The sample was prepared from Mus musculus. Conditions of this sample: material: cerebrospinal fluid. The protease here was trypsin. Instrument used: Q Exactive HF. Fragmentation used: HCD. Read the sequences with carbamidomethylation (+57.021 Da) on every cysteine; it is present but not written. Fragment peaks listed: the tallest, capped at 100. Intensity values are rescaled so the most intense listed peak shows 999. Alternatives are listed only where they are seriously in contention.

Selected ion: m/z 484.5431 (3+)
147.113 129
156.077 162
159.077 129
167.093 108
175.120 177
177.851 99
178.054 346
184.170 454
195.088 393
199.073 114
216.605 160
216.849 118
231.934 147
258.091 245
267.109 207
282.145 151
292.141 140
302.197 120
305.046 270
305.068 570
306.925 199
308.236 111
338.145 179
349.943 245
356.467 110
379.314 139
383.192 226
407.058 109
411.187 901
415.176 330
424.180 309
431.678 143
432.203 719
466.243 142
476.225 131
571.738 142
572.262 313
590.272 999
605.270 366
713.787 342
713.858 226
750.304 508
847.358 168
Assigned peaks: 175.12 y1, 432.20 y3, 216.61 y3++, 590.27 y5, 750.30 y6, 847.36 y7, 424.18 y7++, 195.09 b2, 292.14 b3, 476.23 b5, 605.27 b6, 431.68 b8++, 415.18 y3-NH3, 572.26 y5-H2O, 571.74 y10-H2O++, 167.09 a2, 159.08 internal GT, 258.09 internal PC, 282.15 internal PPS, 411.19 internal PPSE
Ranking:
- GHPPSEPCGTPCR - firm, 99%
Molecular formula: C58H90N20O20S2
Monoisotopic mass: 1450.6082 Da
Mass error: -0.5 ppm
Explained intensity: 58%
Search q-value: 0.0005
Precursor neutral mass: 1450.607 Da
Order taken from the database: G1-H2, P4-S5, G9-T10, P11-C12